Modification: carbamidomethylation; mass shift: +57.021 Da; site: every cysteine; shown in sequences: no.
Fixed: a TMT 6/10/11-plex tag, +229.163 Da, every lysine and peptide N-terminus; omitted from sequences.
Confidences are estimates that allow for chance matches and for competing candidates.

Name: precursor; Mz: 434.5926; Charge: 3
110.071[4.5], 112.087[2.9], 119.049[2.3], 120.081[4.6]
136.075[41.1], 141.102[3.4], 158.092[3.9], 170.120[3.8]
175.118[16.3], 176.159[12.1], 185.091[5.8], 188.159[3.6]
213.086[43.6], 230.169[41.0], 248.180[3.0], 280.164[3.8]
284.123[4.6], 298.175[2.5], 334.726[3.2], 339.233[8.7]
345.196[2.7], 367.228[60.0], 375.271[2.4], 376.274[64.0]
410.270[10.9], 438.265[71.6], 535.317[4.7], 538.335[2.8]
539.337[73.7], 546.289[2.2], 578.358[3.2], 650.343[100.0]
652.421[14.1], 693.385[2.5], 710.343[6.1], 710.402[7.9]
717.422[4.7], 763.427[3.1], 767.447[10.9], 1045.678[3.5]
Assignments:
mz,ion
110.071,immonium H
136.075,immonium Y
185.091,PD-CO internal
213.086,PD internal
230.169,tag ion
284.123,APD internal
339.233,a1
367.228,b1
376.274,y1
410.270,a2
438.265,b2
535.317,b3
539.337,y2
650.343,b4
652.421,y3
763.427,b5
767.447,y4
Best hit: HAPDIYK
ID confidence: high, 99%
Lower-ranked matches: none in contention
Formula: C55[13C]8H98N12[15N]2O15
Mass error: +1.1 ppm
Matched intensity: 84%
Bonds covered: 6 of 6
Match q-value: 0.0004
Protein match: Protein FAM114A2 (NEMVEDRAFT_v1g79947, A7RFE5)
Position in protein: 261-267
Species: Nematostella vectensis
Observed mass: 1300.756 Da

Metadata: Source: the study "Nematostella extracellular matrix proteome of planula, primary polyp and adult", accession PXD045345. Sample from Nematostella vectensis. Recorded for this sample: material: decellularized mesoglea (extracellular matrix). The digestion used trypsin. Instrument | Q Exactive.